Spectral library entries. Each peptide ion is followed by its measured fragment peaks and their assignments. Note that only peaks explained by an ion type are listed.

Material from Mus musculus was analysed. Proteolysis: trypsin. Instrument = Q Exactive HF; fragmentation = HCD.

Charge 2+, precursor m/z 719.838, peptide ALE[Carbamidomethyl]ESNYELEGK
157.134/100 = a2
1068.491/92 = y9
939.451/65 = y8
204.135/47 = y2
129.103/46 = y1-H2O
446.262/43 = y4
371.194/43 = b3
333.177/35 = y3
1254.554/34 = y10
136.076/33 = imm(Y)
315.166/30 = y3-H2O
185.129/28 = b2
147.113/28 = y1
575.306/28 = y5
618.771/25 = y10-H2O 2+
738.365/24 = y6
852.404/20 = y7
1050.468/20 = y9-H2O
300.156/15 = int. LE[Carbamidomethyl]
316.114/14 = int. E[Carbamidomethyl]E
202.084/11 = int. SN
130.087/11 = y1-NH3
494.193/11 = int. ESNY
298.104/8 = int. E[Carbamidomethyl]E-H2O
Match confidence: 90%

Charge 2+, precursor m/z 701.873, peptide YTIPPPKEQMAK
513.277/100 = y9 2+
1025.545/84 = y9
464.750/40 = y8 2+
928.492/38 = y8
247.108/30 = b2-H2O
265.118/28 = b2
831.439/23 = y7
360.191/15 = b3-H2O
237.124/14 = a2
136.076/12 = imm(Y)
129.103/8 = y1-H2O
147.113/8 = y1
101.071/7 = imm(Q)
416.222/6 = y7 2+
218.150/5 = y2
195.113/4 = int. PP
130.086/4 = y1-NH3
1138.630/4 = y10
211.145/4 = int. IP
685.337/4 = int. PKEQMA
167.119/3 = int. PP-CO
504.267/3 = y9-H2O 2+
215.140/3 = int. TI
378.202/3 = b3
183.150/3 = int. IP-CO
Match confidence: 99%